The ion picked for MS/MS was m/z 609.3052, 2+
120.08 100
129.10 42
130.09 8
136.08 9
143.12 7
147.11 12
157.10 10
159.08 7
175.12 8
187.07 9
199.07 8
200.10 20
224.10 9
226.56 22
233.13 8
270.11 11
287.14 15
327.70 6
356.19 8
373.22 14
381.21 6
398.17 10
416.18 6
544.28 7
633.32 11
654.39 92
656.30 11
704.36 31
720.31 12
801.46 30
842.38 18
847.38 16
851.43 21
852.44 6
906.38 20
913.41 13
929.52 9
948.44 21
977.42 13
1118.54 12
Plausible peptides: {"VGLTSTDYFSK": "99%"}
Modifications: none; Molecular formula: C55H84N12O19; Matched intensity: 35%; Bonds covered: 7 of 10; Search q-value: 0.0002; Protein: RND superfamily exporter (Ferpe_0484, H9UAS9); Position in protein: 387-397; Residues whose order the peaks leave open: S5-D7, F9-S10
Matched peaks:
120.08  immonium F
129.10  a2
130.09  y1-NH3
136.08  immonium Y
147.11  y1
157.10  b2
381.21  y3
544.28  y4
847.38  y7
948.44  y8
1118.54  y10
Likely also present: ESAQFPALPTR (2+, m/z 608.82): y1 175.12, y3 373.22, b4 416.18, y6 654.39, y7 801.46, y8 929.52

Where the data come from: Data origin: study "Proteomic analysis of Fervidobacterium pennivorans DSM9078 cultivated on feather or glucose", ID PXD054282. The material is from Fervidobacterium pennivorans DSM 9078. Experimental condition: strain: DSM 9078; genome: CP003260. The digest was prepared with trypsin. Mass spectrometer used: Orbitrap Exploris 480.